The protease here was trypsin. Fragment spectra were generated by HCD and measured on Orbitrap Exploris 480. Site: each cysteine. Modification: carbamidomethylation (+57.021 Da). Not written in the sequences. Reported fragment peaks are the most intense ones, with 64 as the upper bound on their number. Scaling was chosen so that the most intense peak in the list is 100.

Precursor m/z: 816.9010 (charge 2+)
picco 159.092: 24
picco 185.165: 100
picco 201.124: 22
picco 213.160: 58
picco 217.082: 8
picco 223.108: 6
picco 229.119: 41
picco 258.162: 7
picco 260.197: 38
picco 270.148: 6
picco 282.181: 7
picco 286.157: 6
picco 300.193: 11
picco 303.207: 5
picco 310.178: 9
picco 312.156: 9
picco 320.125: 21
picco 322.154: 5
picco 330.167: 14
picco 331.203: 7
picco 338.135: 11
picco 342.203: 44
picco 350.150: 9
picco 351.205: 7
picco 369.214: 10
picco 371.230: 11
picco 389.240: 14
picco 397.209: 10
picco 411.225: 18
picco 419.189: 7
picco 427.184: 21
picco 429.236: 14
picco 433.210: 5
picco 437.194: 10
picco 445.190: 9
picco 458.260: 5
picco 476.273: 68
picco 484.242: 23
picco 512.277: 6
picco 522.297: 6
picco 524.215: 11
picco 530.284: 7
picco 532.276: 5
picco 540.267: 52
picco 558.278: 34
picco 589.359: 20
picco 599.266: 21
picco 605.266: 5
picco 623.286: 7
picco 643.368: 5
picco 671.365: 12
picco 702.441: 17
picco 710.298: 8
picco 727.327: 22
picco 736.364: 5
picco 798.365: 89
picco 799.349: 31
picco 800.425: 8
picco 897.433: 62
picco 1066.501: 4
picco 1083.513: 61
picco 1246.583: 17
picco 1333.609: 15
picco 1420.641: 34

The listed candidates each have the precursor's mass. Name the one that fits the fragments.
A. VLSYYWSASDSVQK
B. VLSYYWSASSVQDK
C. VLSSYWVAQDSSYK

(C)

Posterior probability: 0.99
Interpreted peaks: 185.165: a2+ | 798.365: y7+ | 897.433: y8+ | 1083.513: y9+ | 213.160: b2+ | 1420.641: y12+ | 159.092: imm(W) | 484.242: y4+ | 727.327: y6+ | 201.124: int(LS) | 320.125: int(SSY-H2O) | 599.266: y5+ | 1246.583: y10+ | 1333.609: y11+ | 300.193: b3+ | 338.135: int(SSY) | 524.215: int(SSYW) | 369.214: b4-H2O+ | 397.209: y3+ | 350.150: int(YW) | 310.178: y2+ | 710.298: y6-NH3+ | 282.181: b3-H2O+ | 258.162: int(WV-CO) | 286.157: int(WV) | 736.364: b6+ | 322.154: int(YW-CO) | 532.276: b5-H2O+